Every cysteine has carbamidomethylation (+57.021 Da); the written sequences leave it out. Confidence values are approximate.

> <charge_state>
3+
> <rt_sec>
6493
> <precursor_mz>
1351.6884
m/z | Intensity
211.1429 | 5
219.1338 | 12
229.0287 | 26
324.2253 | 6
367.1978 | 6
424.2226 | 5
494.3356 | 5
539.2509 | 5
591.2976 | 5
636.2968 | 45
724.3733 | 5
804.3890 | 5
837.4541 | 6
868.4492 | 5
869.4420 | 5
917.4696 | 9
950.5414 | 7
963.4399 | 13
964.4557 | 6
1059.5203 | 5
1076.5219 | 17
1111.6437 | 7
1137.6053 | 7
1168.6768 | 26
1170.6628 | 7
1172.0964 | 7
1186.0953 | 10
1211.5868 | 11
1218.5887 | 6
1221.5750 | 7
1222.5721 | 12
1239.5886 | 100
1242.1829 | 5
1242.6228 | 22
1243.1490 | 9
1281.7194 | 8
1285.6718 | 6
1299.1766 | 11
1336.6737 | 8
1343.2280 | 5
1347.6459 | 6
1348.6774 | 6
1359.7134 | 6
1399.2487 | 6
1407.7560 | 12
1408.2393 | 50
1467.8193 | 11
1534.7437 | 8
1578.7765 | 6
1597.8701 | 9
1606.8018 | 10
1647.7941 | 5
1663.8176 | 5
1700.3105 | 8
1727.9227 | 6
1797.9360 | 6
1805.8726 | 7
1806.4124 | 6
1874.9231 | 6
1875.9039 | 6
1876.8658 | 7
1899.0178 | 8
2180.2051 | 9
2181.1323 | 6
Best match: KSDLFQEDLYPPTAGPDPALTAEEWLGGRDAGPLLISL - tentative
Observed mass: 4052.043 Da
Interpreted peaks:
* 1239.5886 = b(10)
* 1168.6768 = y(12)
* 1076.5219 = b(9)
* 963.4399 = b(8)
* 1407.7560 = y(28)(2+)
* 219.1338 = y(2)
* 1222.5721 = b(10)-NH3
* 1211.5868 = a(10)
* 1467.8193 = y(14)
* 1534.7437 = b(13)
* 1221.5750 = b(10)-H2O
* 1111.6437 = y(11)
* 324.2253 = int PLL
* 367.1978 = int PPTA

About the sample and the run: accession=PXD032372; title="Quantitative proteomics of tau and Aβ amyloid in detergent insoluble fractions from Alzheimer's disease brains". The sample was taken from Homo sapiens. The protease used was Lys-N. Peptides were fragmented with HCD and the spectra were recorded on Orbitrap Eclipse.